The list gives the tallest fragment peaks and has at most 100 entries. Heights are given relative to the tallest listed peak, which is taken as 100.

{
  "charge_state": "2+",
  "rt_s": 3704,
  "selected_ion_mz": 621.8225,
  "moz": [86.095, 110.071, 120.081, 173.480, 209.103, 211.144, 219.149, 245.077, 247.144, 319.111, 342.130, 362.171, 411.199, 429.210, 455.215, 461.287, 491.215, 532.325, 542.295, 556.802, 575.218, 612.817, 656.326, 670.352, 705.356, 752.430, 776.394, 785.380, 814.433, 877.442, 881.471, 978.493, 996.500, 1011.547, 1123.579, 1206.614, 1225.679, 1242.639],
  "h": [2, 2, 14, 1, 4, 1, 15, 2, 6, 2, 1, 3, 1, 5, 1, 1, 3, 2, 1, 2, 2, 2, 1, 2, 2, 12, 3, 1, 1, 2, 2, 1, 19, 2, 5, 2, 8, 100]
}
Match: FVDEPLIHATT 99%
Chemical formula: C57H87N13O18
Calculated mass: 1241.6292 Da
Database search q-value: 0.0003
Observed mass: 1241.630 Da
Stretches of unproven order: F1-V2, P5-L6, H8-T10
Peak assignments:
429.210	y4+
542.295	y5+
752.430	y7+
881.471	y8+
996.500	y9+
247.144	b2+
362.171	b3+
491.215	b4+
814.433	b7+
1123.579	b10+
411.199	y4-H2O+
978.493	y9-H2O+
219.149	a2+
612.817	precursor-H2O++
1242.639	precursor+
342.130	int(DEP)
455.215	int(DEPL)
461.287	int(PLIH)
532.325	int(PLIHA)
86.095	immonium L/I
110.071	immonium H
120.081	immonium F

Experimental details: The sample was taken from Homo sapiens. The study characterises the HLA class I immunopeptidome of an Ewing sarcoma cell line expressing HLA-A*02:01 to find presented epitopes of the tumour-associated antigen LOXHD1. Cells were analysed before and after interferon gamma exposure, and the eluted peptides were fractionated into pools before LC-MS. Sample conditions: run type: fraction series; strain: SK-N-MC expressing HLA-A*02:01; material: cells; health: Ewing sarcoma; treatment: untreated; extract: HLA class I peptides (bb7.2 immunoprecipitation); fraction: 10. Protease treatment was omitted before the peptides were measured. Data acquired on Orbitrap Fusion.